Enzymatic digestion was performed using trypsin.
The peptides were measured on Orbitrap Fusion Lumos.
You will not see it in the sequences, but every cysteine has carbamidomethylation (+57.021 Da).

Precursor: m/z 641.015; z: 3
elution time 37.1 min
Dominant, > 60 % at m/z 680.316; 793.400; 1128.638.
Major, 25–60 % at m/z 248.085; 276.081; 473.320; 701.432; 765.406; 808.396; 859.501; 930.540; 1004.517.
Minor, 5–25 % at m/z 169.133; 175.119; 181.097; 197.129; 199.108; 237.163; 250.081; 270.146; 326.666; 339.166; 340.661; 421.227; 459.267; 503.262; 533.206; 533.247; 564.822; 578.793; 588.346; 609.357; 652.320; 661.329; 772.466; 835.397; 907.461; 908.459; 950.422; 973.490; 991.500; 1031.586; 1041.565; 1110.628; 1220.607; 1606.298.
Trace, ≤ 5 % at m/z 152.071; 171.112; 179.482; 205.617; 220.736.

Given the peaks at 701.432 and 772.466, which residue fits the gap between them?
It works out to 71.034, which fits alanine (A) (residue mass 71.037).

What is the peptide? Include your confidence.
DRFNFIPTASALDIGKR [0.99]

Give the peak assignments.
171.11 → internal-IG
175.12 → y1
181.10 → internal-PT-18
199.11 → internal-PT
237.16 → y4^2
270.15 → internal-PTA
340.66 → b5^2
473.32 → y4
533.25 → b4
564.82 → y11^2
588.35 → y5
652.32 → a5
680.32 → b5
701.43 → y6
765.41 → a6
772.47 → y7
793.40 → b6
859.50 → y8
930.54 → y9
973.49 → b8-18
991.50 → b8
1031.59 → y10
1110.63 → y11-18
1128.64 → y11
1220.61 → b11

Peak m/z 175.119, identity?
The peak at m/z 175.119 is assigned to y1, which represents the last residue (R), charge 1+.

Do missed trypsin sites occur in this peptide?
Number missed: 2, directly after R2 and K16.

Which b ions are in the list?
b4, b5, b6, b8 and b11.

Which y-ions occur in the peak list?
y1, y4, y5, y6, y7, y8, y9, y10 and y11.